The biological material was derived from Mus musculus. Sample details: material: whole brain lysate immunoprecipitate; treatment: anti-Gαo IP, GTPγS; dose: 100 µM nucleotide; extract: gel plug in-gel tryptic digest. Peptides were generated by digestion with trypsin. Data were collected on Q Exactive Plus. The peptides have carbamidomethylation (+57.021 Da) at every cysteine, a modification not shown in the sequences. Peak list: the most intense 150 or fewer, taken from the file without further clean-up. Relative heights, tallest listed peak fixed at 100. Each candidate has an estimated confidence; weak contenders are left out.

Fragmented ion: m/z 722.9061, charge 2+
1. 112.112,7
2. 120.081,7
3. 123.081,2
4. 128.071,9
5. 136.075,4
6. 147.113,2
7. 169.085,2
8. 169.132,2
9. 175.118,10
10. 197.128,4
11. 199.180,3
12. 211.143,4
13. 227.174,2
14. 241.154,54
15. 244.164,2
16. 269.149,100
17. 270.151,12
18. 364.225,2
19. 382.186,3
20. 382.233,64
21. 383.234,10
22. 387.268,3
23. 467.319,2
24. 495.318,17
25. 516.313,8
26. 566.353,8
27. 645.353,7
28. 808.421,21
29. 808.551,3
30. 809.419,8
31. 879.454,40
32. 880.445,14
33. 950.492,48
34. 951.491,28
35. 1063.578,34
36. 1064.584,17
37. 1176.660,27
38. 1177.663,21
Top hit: (+26)-LELLAAYEEVIR
Match confidence: probable, 85%
Other possibilities: none
Mods: an acetaldehyde adduct on the N-terminus | Calculated monoisotopic mass: 1443.7973 Da | Precursor mass error: +0.2 ppm | Protein match: Drebrin (Dbn1, Q9QXS6) | Stretches of unproven order: L1-E2, V10-I11
Fragment annotation: a1 (112.11); Y immonium (136.08); y1 (175.12); internal-LL-CO (199.18); internal-LL (227.17); a2 (241.15); b2 (269.15); b2 13C (270.15); b3-H2O (364.23); b3 (382.23); b3 13C (383.23); y3 (387.27); a4 (467.32); b4 (495.32); y4 (516.31); b5 (566.35); y5 (645.35); y6 (808.42); y6 13C (809.42); y7 (879.45); y8 (950.49); y8 13C (951.49); y9 (1063.58); y9 13C (1064.58); y10 (1176.66); y10 13C (1177.66)